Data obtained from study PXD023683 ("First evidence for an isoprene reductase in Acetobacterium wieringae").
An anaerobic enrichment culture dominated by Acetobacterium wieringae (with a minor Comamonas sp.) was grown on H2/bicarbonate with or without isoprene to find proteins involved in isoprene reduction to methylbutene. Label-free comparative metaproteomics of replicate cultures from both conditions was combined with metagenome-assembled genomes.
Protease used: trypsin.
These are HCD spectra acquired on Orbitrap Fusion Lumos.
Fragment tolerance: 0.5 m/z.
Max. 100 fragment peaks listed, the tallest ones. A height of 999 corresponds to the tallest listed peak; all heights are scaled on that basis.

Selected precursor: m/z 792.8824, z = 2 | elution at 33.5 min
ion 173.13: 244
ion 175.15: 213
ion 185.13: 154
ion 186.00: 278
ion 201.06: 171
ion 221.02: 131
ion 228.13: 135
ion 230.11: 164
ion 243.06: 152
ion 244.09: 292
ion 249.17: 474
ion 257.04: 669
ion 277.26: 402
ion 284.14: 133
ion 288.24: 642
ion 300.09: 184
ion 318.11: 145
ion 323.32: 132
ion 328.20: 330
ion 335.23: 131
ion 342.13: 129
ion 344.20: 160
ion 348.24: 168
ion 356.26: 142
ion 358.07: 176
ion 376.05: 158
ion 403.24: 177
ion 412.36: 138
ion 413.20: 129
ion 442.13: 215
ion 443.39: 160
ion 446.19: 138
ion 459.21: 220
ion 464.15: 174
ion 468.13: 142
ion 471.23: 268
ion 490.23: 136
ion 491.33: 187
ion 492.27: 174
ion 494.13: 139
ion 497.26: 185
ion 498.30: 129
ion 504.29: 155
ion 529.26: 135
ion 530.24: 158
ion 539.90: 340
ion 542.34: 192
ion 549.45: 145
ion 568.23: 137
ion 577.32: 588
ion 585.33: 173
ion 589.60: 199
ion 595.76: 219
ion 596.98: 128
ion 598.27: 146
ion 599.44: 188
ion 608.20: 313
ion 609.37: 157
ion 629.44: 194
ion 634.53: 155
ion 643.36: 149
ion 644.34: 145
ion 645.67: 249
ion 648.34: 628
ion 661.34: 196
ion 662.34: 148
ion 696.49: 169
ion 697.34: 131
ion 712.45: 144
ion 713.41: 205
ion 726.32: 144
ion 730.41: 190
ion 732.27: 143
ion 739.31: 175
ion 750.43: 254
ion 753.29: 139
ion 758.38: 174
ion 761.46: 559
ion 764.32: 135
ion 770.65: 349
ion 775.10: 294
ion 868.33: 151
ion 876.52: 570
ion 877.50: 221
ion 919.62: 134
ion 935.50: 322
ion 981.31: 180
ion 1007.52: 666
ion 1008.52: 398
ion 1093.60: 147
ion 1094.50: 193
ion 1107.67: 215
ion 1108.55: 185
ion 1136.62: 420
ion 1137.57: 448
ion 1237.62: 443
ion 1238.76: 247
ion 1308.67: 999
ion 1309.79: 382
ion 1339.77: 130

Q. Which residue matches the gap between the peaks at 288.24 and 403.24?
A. Subtraction gives 115.00, which matches the residue mass of aspartate (D) (115.03).

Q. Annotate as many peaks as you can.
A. 175.15 = y1, 249.17 = a2, 277.26 = b2, 288.24 = y2, 348.24 = b3, 403.24 = y3, 490.23 = y4, 504.29 = y9++, 577.32 = y5, 648.34 = y6, 761.46 = y7, 876.52 = y8, 877.50 = y8 isotope, 1007.52 = y9, 1136.62 = y10, 1237.62 = y11, 1238.76 = y11 isotope, 1308.67 = y12, 1309.79 = y12 isotope

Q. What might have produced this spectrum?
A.
  LYATEMDIASSDIR (0.99)

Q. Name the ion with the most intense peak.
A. That's y12 at m/z 1308.67, in other words the last 12 residues (ATEMDIASSDIR), charge 1+.

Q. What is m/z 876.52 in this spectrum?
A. Ion y8 is the peak at m/z 876.52: the last 8 residues (DIASSDIR), charge 1+.

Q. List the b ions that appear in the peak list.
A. b2 and b3.